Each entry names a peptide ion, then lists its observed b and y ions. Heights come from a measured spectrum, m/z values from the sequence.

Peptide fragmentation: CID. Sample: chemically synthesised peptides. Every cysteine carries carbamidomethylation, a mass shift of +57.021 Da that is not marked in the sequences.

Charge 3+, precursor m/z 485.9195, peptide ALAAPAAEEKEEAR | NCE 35
175.119 17 y1
185.128 10 b2
188.103 1 y3^2
246.156 2 y2
252.624 1 y4^2
256.166 6 b3
316.672 2 y5^2
327.203 6 b4
375.199 8 y3
381.193 5 y6^2
445.714 2 y7^2
476.759 26 b10^2
481.233 1 y8^2
495.293 2 b6
504.241 2 y4
541.280 6 b11^2
565.278 18 y10^2
566.330 15 b7
600.796 16 y11^2
632.336 4 y5
636.315 100 y12^2
641.320 15 b13^2
692.857 1 y13^2
695.372 1 b8
761.379 3 y6
824.415 2 b9
890.421 1 y7
952.510 1 b10
961.458 1 y8
1032.496 1 y9
1081.552 1 b11

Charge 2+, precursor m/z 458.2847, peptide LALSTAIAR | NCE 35
175.119 3 y1
185.128 37 b2
215.642 1 y4^2
246.156 9 y2
266.166 1 y5^2
298.213 21 b3
309.682 1 y6^2
359.240 17 y3
366.224 15 y7^2
385.245 12 b4
401.743 1 y8^2
430.277 24 y4
486.292 6 b5
531.325 29 y5
557.329 9 b6
618.357 68 y6
670.413 4 b7
731.441 100 y7
741.451 3 b8
802.478 7 y8

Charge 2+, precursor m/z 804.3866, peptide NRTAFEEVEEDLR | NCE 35
271.151 5 b2
288.203 49 y2
360.177 1 b6^2
372.199 1 b3
403.230 2 y3
424.698 1 b7^2
443.236 1 b4
445.217 1 y7^2
474.233 1 b8^2
509.738 1 y8^2
532.273 6 y4
583.272 1 y9^2
590.305 2 b5
603.275 1 b10^2
660.789 1 b11^2
661.315 2 y5
669.315 1 y11^2
717.331 1 b12^2
719.347 7 b6
747.365 2 y12^2
760.384 9 y6
848.390 8 b7
889.426 8 y7
947.458 4 b8
1018.469 3 y8
1076.501 12 b9
1165.537 3 y9
1205.543 6 b10
1236.574 4 y10
1320.570 100 b11
1337.622 6 y11
1433.654 4 b12

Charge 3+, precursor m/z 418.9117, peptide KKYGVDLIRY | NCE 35
129.102 3 b2^2
182.081 5 y1
210.634 1 b3^2
226.137 2 y3^2
239.145 1 b4^2
257.197 2 b2
282.679 15 y4^2
288.679 7 b5^2
338.182 76 y2
340.192 8 y5^2
346.192 17 b6^2
389.727 1 y6^2
402.734 10 b7^2
418.237 1 y7^2
420.261 1 b3
451.266 100 y3
459.276 1 b8^2
477.282 3 b4
499.769 5 y8^2
537.327 8 b9^2
564.350 93 y4
576.350 8 b5
679.377 35 y5
691.377 2 b6
778.446 1 y6
804.461 1 b7
835.467 1 y7
917.545 1 b8
998.531 1 y8

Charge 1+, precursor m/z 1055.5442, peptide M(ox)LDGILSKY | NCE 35
310.176 2 y2
376.154 4 b3
397.208 7 y3
433.175 11 b4
510.292 18 y4
546.259 20 b5
623.376 4 y5
659.343 30 b6
680.398 58 y6
746.375 25 b7
795.425 12 y7
874.470 100 b8
908.509 2 y8

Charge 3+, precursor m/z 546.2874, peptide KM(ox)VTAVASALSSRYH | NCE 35
156.077 5 y1
160.074 1 y2^2
188.107 1 b3^2
238.124 1 y3^2
274.149 2 b5^2
276.138 3 b2
319.140 5 y2
323.683 5 b6^2
325.156 10 y5^2
359.202 5 b7^2
375.206 1 b3
381.698 14 y6^2
402.718 7 b8^2
417.217 8 y7^2
438.236 5 b9^2
460.733 16 y8^2
475.241 9 y3
476.254 4 b4
494.778 7 b10^2
496.251 13 y9^2
538.294 7 b11^2
547.291 1 b5
562.273 37 y4
581.304 7 y11^2
631.828 12 y12^2
646.359 15 b6
649.305 96 y5
659.861 16 b13^2
681.362 19 y13^2
717.396 14 b7
741.393 82 b14^2
754.880 100 y14^2
762.389 36 y6
804.428 7 b8
833.426 8 y7
875.466 28 b9
920.458 8 y8
988.550 2 b10
991.496 5 y9
1075.582 1 b11
1090.564 1 y10
1161.601 1 y11
1162.614 1 b12
1262.649 1 y12

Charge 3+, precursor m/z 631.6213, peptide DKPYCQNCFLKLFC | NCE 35
179.048 2 y1
244.129 4 b2
326.117 8 y2
332.642 1 b5^2
340.694 1 y5^2
341.182 1 b3
414.228 1 y6^2
439.201 3 y3
453.692 3 b7^2
494.243 5 y7^2
504.245 3 b4
533.708 12 b8^2
551.265 4 y8^2
567.296 14 y4
607.242 9 b9^2
615.294 4 y9^2
663.784 5 b10^2
664.276 7 b5
680.380 25 y5
695.309 6 y10^2
727.831 6 b11^2
776.841 5 y11^2
784.373 35 b12^2
792.334 3 b6
825.367 59 y12^2
827.448 25 y6
857.908 100 b13^2
889.415 1 y13^2
906.377 3 b7
987.479 5 y7
1066.408 2 b8
1101.522 1 y8
1213.476 1 b9
1326.561 2 b10
1454.656 1 b11

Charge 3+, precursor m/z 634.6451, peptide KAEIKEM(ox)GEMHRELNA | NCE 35
200.139 1 b2
204.098 2 y2
317.182 1 y3
329.182 3 b3
350.205 1 b6^2
370.196 3 y6^2
435.716 8 y7^2
442.266 4 b4
446.225 1 y4
452.234 1 b8^2
500.237 1 y8^2
516.755 3 b9^2
570.361 14 b5
582.275 6 b10^2
602.266 26 y10^2
602.326 26 y5
650.805 4 b11^2
666.787 5 y11^2
699.404 4 b6
728.855 6 b12^2
730.835 8 y12^2
739.385 14 y6
787.377 22 y13^2
793.377 5 b13^2
846.439 3 b7
849.919 20 b14^2
851.898 39 y14^2
870.425 11 y7
887.417 100 y15^2
903.460 1 b8
906.940 2 b15^2
999.468 1 y8
1032.503 3 b9
1056.489 2 y9
1163.543 1 b10
1203.525 1 y10
1300.602 1 b11
1332.567 1 y11
1460.662 1 y12

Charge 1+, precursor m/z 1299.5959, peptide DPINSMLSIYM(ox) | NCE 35
440.214 2 b4
442.201 1 y3
527.246 3 b5
529.233 3 y4
642.317 9 y5
658.286 11 b6
771.371 76 b7
773.357 6 y6
858.403 43 b8
860.389 6 y7
971.487 99 b9
974.432 10 y8
1087.516 3 y9
1134.550 100 b10
1184.569 5 y10

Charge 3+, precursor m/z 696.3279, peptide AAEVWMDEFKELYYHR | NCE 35
238.124 1 y3^2
272.124 6 b3
312.178 1 y2
319.656 1 y4^2
371.193 5 b4
376.198 1 y5^2
440.719 1 y6^2
475.241 6 y3
504.767 2 y7^2
557.272 5 b5
578.301 3 y8^2
604.276 1 b10^2
638.305 14 y4
642.822 11 y9^2
668.798 6 b11^2
688.312 3 b6
700.336 1 y10^2
725.340 1 b12^2
751.389 3 y5
765.856 28 y11^2
803.339 1 b7
858.896 100 y12^2
880.431 4 y6
888.403 1 b14^2
908.430 47 y13^2
932.382 1 b8
956.932 2 b15^2
972.951 34 y14^2
1008.470 3 y15^2
1008.526 3 y7
1079.450 2 b9
1155.595 1 y8
1207.545 1 b10
1284.637 1 y9
1336.588 2 b11
1399.664 1 y10
1449.672 1 b12
1612.735 1 b13
1775.799 1 b14

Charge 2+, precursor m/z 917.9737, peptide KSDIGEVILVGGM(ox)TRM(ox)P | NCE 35
263.106 1 y2
331.161 8 b3
419.207 3 y3
421.735 1 b8^2
444.245 5 b4
478.277 1 b9^2
497.246 1 y9^2
501.267 3 b5
520.255 10 y4
556.322 3 b11^2
603.323 5 y11^2
630.309 15 b6
658.350 1 b13^2
667.290 4 y5
696.355 4 y13^2
708.874 2 b14^2
724.312 20 y6
729.378 31 b7
781.333 97 y7
786.924 25 b15^2
810.410 17 y15^2
842.462 55 b8
853.926 81 y16^2
860.442 100 b16^2
880.402 47 y8
955.546 39 b9
993.486 41 y9
1054.614 85 b10
1106.570 30 y10
1111.636 13 b11
1168.657 4 b12
1205.638 16 y11
1315.693 6 b13
1334.681 4 y12
1391.702 14 y13
1416.740 2 b14
1504.786 13 y14
1572.841 4 b15
1619.813 3 y15
1706.845 2 y16
1719.877 1 b16

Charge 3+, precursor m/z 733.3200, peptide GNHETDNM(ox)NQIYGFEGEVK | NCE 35
219.590 1 b4^2
246.181 2 y2
270.114 1 b5^2
281.148 1 y5^2
309.131 1 b3
327.628 1 b6^2
354.682 1 y6^2
375.224 1 y3
383.193 1 y7^2
384.649 1 b7^2
432.245 5 y4
438.173 1 b4
458.167 2 b8^2
464.724 6 y8^2
515.188 4 b9^2
521.266 4 y9^2
539.221 2 b5
561.288 10 y5
579.217 16 b10^2
585.295 2 y10^2
635.759 67 b11^2
642.317 3 y11^2
654.248 3 b6
708.356 26 y6
715.835 9 y12^2
717.291 27 b12^2
745.802 2 b13^2
765.378 46 y7
768.291 2 b7
772.856 3 y13^2
819.336 5 b14^2
830.370 1 y14^2
880.893 1 y15^2
883.857 3 b15^2
912.368 2 b16^2
915.326 5 b8
928.441 100 y8
945.415 1 y16^2
976.889 9 b17^2
1013.944 1 y17^2
1026.424 10 b18^2
1029.369 3 b9
1041.525 25 y9
1070.966 1 y18^2
1157.428 3 b10
1169.584 2 y10
1270.512 2 b11
1283.627 1 y11
1433.575 1 b12
1490.596 1 b13